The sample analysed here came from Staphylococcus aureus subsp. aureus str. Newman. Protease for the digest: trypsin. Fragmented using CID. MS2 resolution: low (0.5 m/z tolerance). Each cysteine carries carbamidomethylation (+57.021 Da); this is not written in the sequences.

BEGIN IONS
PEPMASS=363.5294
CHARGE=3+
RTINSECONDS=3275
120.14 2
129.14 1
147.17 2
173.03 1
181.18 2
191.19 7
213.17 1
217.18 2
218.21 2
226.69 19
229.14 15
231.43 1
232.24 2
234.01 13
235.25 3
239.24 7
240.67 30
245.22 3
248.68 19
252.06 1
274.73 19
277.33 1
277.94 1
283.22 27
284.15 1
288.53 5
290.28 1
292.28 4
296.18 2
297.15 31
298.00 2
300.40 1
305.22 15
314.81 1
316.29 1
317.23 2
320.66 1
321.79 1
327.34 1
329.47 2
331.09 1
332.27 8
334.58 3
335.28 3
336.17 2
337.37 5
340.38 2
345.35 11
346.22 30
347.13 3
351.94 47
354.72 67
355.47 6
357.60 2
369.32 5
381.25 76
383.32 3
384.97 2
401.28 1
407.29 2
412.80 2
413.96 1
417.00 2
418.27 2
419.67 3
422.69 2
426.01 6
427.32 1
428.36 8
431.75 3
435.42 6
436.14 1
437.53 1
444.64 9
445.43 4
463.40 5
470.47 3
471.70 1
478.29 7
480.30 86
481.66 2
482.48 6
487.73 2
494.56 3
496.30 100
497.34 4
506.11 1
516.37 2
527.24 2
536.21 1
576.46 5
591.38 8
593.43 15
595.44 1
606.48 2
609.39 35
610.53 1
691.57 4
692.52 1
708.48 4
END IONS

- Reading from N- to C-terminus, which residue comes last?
  Lysine (K).

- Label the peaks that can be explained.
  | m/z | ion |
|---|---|
| 217.18 | y2-NH3 |
| 239.24 | b2 |
| 240.67 | b4 2+ |
| 248.68 | y4 2+ |
| 297.15 | b5 2+ |
| 305.22 | y5 2+ |
| 354.72 | b6 2+ |
| 369.32 | y6 2+ |
| 381.25 | y3 |
| 428.36 | b7 2+ |
| 480.30 | b4 |
| 496.30 | y4 |
| 497.34 | y4 isotope |
| 593.43 | b5 |
| 609.39 | y5 |
| 610.53 | y5 isotope |
| 708.48 | b6 |

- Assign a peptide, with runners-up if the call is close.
  THIQLDFSK
Probability: 99%